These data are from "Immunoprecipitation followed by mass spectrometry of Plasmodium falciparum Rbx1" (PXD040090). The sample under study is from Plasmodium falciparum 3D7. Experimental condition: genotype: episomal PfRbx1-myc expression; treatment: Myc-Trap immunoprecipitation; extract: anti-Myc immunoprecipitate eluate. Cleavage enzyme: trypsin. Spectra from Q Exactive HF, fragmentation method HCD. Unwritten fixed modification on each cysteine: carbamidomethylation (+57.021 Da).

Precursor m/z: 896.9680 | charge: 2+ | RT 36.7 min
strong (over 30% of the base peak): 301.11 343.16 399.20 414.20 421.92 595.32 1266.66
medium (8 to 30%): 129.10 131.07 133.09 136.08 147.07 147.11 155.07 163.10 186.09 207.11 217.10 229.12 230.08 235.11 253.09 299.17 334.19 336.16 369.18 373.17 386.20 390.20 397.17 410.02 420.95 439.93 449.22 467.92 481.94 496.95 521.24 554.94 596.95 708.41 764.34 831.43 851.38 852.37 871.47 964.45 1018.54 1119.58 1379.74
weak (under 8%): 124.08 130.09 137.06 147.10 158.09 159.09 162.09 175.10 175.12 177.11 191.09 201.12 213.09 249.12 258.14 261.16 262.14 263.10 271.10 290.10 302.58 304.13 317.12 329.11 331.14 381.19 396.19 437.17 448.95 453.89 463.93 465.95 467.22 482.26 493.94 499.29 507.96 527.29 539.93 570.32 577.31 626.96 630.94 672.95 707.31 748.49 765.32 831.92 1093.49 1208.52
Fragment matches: y1 +K 147.11 | y2 +D 262.14 | y3 +H 399.20 | y5 +PV 595.32 | y6 +L 708.41 | y7 +Y 871.47 | y8 +F 1018.54 | y9 +T 1119.58 | y10 +F 1266.66 | y11 +L 1379.74 | b2 +ID 229.12 | b3 +N 343.16 | b4 +A 414.20 | b5 +L 527.29 | y1-H2O 129.10 | y1-NH3 130.09 | y3-H2O 381.19 | y5-H2O 577.31 | y14-H2O++ 831.43 | y14-NH3++ 831.92 | b4-H2O 396.19 | b4-NH3 397.17 | a2 201.12 | a4 386.20 | a5 499.29 | internal-NAL 299.17 | internal-DNA 301.11 | internal-PVH 334.19 | internal-PVHD 449.22 | imm(Y) 136.08
Call: IDNALFTFYLPVHDK
Probability: 0.99
Molecular formula: C86H125N19O23
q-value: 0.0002
Species: Plasmodium falciparum